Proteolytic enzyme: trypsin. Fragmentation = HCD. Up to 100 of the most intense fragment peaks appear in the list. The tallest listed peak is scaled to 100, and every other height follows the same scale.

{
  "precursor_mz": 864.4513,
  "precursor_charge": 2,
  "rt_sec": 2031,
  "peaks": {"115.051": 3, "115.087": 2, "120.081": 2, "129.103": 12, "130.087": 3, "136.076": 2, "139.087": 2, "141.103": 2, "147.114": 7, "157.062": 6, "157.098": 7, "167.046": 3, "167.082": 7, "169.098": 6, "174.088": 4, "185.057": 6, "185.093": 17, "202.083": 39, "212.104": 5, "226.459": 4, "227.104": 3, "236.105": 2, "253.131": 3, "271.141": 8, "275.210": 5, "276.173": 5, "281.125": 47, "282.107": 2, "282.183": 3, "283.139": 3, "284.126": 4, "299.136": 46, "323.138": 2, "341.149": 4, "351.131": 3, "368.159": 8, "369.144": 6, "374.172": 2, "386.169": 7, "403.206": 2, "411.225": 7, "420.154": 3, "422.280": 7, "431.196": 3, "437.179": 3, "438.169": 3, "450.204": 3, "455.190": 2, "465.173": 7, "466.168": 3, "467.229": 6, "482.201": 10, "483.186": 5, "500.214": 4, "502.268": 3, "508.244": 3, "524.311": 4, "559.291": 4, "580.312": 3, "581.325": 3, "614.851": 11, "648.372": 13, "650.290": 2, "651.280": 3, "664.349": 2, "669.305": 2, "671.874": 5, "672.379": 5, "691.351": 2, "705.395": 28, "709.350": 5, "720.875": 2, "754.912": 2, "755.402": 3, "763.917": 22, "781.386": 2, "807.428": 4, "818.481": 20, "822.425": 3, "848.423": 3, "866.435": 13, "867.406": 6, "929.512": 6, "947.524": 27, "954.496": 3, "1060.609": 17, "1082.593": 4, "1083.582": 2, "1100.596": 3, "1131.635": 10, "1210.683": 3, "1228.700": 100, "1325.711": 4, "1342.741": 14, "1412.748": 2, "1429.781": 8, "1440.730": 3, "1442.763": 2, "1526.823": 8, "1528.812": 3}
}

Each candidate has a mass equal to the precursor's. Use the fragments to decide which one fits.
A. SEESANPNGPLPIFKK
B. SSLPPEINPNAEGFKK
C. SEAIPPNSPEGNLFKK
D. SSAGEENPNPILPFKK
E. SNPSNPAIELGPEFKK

Best fit: E
b and y ions matched to peaks: 4 for A, 5 for B, 5 for C, 3 for D and 21 for E.

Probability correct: 0.99
Annotation:
147.114  y1 +K
275.210  y2 +K
422.280  y3 +F
648.372  y5 +PE
705.395  y6 +G
818.481  y7 +L
947.524  y8 +E
1060.609  y9 +I
1131.635  y10 +A
1228.700  y11 +P
614.851  y11 2+
1342.741  y12 +N
671.874  y12 2+
1429.781  y13 +S
1526.823  y14 +P
763.917  y14 2+
202.083  b2 +SN
299.136  b3 +P
386.169  b4 +S
500.214  b5 +N
781.386  b8 +PAI
129.103  y1-H2O
130.087  y1-NH3
929.512  y8-H2O
1210.683  y11-H2O
1325.711  y12-NH3
1412.748  y13-NH3
754.912  y14-H2O 2+
755.402  y14-NH3 2+
185.057  b2-NH3
281.125  b3-H2O
282.107  b3-NH3
368.159  b4-H2O
369.144  b4-NH3
482.201  b5-H2O
483.186  b5-NH3
650.290  b7-H2O
651.280  b7-NH3
174.088  a2
271.141  a3
141.103  internal PA-CO
157.098  internal PS-CO
167.082  internal PS-H2O
169.098  internal PA
185.093  internal PS
212.104  internal NP
227.104  internal PE
276.173  internal FK
282.183  internal PAI
283.139  internal NPA
284.126  internal GPE
374.172  internal PEF
411.225  internal PAIE
431.196  internal GPEF
467.229  internal PSNPA
502.268  internal PEFK
524.311  internal PAIEL
580.312  internal PSNPAI
120.081  Imm-F
672.379  y12 2+ 13C